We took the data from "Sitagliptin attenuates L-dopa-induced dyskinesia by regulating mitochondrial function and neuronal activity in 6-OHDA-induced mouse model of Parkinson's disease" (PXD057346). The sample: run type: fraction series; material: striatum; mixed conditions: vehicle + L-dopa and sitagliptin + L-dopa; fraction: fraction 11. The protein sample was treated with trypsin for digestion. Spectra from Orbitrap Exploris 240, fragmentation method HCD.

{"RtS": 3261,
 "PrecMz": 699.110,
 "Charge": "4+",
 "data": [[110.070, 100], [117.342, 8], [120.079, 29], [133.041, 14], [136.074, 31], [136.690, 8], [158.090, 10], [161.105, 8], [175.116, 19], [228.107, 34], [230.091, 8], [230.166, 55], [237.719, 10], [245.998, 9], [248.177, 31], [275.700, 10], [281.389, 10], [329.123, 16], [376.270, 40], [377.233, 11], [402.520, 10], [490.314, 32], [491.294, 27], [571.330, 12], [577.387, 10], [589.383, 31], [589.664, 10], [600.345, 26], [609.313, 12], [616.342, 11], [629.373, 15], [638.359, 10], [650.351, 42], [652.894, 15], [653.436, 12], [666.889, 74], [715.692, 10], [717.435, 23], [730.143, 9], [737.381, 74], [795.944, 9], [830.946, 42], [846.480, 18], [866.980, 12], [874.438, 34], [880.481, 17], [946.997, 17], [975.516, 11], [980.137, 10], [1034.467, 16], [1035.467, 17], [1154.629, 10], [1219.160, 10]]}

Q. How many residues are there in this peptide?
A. Its length is 20 residues.

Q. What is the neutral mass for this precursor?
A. Applying (m/z − 1.00728) × 4 yields 2792.411 Da.

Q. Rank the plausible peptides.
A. [TMT6plex]-FLVQEEK[TMT6plex]PAC[Carbamidomethyl]VC[Carbamidomethyl]HSGYVGVR
Confidence: firm

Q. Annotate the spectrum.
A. 110.070 imm H, 737.381 y7, 666.889 b7^2, 230.166 cleaved tag, 830.946 b10^2, 650.351 y6, 874.438 y8, 490.314 b2, 136.074 imm Y, 589.383 b3, 120.079 imm F, 717.435 b4, 175.116 y1, 846.480 b5, 1035.467 y9 isotope, 880.481 b11^2, 1034.467 y9, 329.123 internal PAC[Carbamidomethyl], 133.041 imm C(cam), 975.516 b6, 616.342 internal EEK[TMT6plex], 377.233 b1, 158.090 y1-17

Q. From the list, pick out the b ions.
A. b1, b2, b3, b4, b5, b6, b7, b10 and b11.

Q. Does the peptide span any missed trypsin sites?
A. There are none.